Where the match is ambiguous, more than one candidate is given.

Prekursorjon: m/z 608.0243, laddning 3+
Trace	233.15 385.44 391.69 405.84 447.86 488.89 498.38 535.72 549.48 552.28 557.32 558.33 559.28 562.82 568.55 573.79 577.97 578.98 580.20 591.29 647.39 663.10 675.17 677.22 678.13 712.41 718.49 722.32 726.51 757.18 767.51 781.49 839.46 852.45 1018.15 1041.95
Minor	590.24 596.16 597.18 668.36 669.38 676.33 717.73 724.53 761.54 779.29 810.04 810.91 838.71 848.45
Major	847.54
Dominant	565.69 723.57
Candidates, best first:
1) KHLTGIYDLIAVLTHK [99%]
PTMs: none
Monoisotopic mass: 1821.0513 Da
Error: -0.1 ppm
Explained intensity: 30%
Bonds covered: 6 of 15
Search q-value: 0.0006
Precursor neutral mass: 1821.051 Da
Residues the ladder does not order: L3-D8, A11-V12, L13-K16
Peak identities:
m/z 565.69: y15³⁺
m/z 847.54: y15²⁺
m/z 838.71: b15²⁺ or y15-H2O²⁺
m/z 779.29: y14²⁺
m/z 668.36: y6
m/z 781.49: y7
m/z 498.38: y4
m/z 447.86: y8²⁺

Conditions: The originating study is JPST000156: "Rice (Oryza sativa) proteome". Sample origin: Oryza sativa. Sample details: material: undifferentiated cultured cells; extract: tryptic digest. Proteolytic enzyme: trypsin. Instrument used: LTQ Orbitrap. Fragment tolerance: 0.5 m/z.